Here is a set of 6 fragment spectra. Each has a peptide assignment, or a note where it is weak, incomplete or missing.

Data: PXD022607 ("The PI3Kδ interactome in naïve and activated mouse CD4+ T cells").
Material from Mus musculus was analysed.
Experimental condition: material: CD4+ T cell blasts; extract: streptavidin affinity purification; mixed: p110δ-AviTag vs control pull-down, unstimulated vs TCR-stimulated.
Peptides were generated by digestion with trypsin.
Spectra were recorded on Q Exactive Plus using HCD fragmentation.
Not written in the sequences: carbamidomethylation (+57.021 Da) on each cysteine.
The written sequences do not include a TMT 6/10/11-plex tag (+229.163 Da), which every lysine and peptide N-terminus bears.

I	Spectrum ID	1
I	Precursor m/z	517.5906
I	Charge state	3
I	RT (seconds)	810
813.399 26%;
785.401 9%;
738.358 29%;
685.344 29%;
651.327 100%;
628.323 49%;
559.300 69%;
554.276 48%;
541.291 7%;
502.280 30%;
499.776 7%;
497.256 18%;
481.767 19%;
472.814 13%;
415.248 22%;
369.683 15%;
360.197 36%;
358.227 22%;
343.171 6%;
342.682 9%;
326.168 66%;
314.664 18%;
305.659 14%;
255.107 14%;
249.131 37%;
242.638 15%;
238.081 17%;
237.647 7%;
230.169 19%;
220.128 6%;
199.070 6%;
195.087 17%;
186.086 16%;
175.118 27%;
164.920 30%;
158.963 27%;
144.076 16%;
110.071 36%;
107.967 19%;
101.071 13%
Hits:
- QGSGS[-18.0106]GQSPGHGQR, probability 0.85
- other, probability 0.15
Modifications: dehydration on S5 | Calculated monoisotopic mass: 1549.7549 Da | Bond coverage: 12 of 13 | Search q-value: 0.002 | Protein's organism: Homo sapiens | Measured neutral mass: 1549.750 Da
Ions assigned: {"immonium Q": 101.07, "immonium H": 110.07, "y1": 175.12, "int GQ": 186.09, "int GH": 195.09, "tag ion": 230.17, "y4(2+)": 249.13, "int S[-18.0106]GQ": 255.11, "y6(2+)": 326.17, "y3-NH3": 343.17, "b1": 358.23, "y3": 360.20, "y7(2+)": 369.68, "b2": 415.25, "y4": 497.26, "b3": 502.28, "b4-H2O": 541.29, "y5": 554.28, "b4": 559.30, "b5": 628.32, "y6": 651.33, "b6": 685.34, "y7": 738.36, "a7": 785.40, "b7": 813.40}

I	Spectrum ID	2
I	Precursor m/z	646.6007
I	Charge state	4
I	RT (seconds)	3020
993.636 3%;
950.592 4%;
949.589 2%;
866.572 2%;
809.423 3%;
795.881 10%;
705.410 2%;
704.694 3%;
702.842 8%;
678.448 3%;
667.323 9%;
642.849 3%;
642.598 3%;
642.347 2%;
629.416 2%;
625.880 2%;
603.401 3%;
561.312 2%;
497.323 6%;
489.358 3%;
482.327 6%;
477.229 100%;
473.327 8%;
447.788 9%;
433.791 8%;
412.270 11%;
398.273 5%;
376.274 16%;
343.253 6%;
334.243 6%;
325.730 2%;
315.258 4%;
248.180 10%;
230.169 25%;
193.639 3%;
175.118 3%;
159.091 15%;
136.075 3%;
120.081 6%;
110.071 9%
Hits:
- RIPVQAVWAGWGHASENPK with a sodium ion in place of a proton (+21.982 Da) (unlocalised), probability 0.40
- other, probability 0.60
Measured neutral mass: 2582.374 Da
Ions assigned: {"immonium H": 110.07, "immonium W": 159.09, "b1(2+)": 193.64, "tag ion": 230.17, "y1": 376.27, "b5(2+)": 412.27, "b6(2+)": 447.79, "y2": 473.33, "b2-NH3": 482.33, "b7(2+)": 497.32, "b9(2+)": 625.88, "parent-NH3(4+)": 642.35, "parent-NH3(4+) iso1": 642.60, "parent-NH3(4+) iso2": 642.85, "y10(2+)": 667.32, "b4-NH3": 678.45, "y11(2+)": 702.84, "y12(2+)": 795.88, "b7": 993.64}

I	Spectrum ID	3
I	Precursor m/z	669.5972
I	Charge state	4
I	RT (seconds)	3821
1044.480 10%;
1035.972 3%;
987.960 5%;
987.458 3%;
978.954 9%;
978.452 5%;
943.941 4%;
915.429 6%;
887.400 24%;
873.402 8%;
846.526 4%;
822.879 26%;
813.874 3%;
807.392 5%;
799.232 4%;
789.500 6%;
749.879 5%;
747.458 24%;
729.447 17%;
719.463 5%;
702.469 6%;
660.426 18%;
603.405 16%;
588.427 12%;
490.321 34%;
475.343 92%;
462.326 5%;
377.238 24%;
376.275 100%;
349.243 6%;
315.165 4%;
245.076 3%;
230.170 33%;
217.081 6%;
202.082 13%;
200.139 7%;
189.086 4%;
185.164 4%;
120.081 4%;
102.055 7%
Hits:
- FIIGSVSEDNSEDEISNLVK plus a sodium ion in place of a proton (+21.982 Da), site not determined, probability 0.90
Protein's organism: Mus musculus | Measured neutral mass: 2674.360 Da
Ions assigned: {"immonium E": 102.06, "immonium F": 120.08, "int SE-CO": 189.09, "int NS": 202.08, "int SE": 217.08, "tag ion": 230.17, "int ED": 245.08, "int ISN": 315.17, "a1": 349.24, "y1": 376.28, "b1": 377.24, "a2": 462.33, "y2": 475.34, "b2": 490.32, "y3": 588.43, "b3": 603.41, "b4": 660.43, "y4": 702.47, "a5": 719.46, "b5-H2O": 729.45, "b5": 747.46, "y11(2+)": 749.88, "y5": 789.50, "y12(2+)": 807.39, "b6": 846.53, "y14(2+)": 915.43}

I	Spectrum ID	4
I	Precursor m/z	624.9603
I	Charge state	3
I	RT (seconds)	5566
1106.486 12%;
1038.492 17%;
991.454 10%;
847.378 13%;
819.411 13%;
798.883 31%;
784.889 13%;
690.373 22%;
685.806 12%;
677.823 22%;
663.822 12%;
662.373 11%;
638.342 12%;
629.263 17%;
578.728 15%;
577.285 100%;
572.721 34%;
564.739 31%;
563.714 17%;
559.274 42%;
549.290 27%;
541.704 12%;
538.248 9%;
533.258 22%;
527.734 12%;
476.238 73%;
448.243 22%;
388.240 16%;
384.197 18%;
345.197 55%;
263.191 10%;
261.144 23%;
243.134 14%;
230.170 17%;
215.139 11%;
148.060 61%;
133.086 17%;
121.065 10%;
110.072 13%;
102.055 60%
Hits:
- DMTLEGDDLILEIE, carrying a potassium ion in place of a proton (+37.956 Da) at an undetermined site, probability 0.90
Measured neutral mass: 1871.859 Da
Ions assigned: {"immonium E": 102.06, "y1": 148.06, "int TL": 215.14, "tag ion": 230.17, "y2-H2O": 243.13, "y2": 261.14, "b1": 345.20, "a2": 448.24, "b2": 476.24, "a3": 549.29, "b3-H2O": 559.27, "b3": 577.29, "a4": 662.37, "b4": 690.37, "b5": 819.41, "b7": 991.45, "b8": 1106.49}

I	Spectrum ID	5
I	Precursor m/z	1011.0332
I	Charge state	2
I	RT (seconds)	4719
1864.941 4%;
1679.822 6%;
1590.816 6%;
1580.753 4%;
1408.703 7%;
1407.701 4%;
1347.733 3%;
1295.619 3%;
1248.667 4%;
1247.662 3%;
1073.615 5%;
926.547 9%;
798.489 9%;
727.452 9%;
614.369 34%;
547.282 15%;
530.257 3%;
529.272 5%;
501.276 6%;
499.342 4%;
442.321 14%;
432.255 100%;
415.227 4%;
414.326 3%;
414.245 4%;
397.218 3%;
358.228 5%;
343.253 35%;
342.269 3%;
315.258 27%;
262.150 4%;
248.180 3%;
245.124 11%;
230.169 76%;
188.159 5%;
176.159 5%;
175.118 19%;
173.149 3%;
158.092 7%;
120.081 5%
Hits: unknown
Measured neutral mass: 2020.052 Da

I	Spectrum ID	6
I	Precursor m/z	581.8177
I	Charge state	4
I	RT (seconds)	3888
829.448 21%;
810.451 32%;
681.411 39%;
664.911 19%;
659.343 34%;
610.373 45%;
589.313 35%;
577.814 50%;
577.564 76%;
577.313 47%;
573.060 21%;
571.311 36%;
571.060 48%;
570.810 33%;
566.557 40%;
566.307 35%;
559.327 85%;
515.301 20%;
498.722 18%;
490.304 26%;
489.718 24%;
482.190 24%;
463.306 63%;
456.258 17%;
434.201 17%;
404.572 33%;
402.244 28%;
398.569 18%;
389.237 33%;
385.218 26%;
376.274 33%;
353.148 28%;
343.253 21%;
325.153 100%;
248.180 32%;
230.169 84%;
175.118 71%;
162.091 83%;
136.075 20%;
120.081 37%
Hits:
- ITDIIGKEEGLGAENLR with a calcium ion in place of two protons (+37.947 Da); the site is not settled, probability 0.40
- other, probability 0.60
Measured neutral mass: 2323.242 Da
Ions assigned: {"y1": 175.12, "tag ion": 230.17, "b1": 343.25, "y3-NH3": 385.22, "y3": 402.24, "y9-H2O(2+)": 489.72, "y9(2+)": 498.72, "b3": 559.33, "parent-H2O(4+)": 577.31, "parent-NH3(4+)": 577.56, "parent-NH3(4+) iso1": 577.81, "y14(3+)": 589.31, "y6": 659.34, "b8(2+)": 664.91, "y8": 829.45}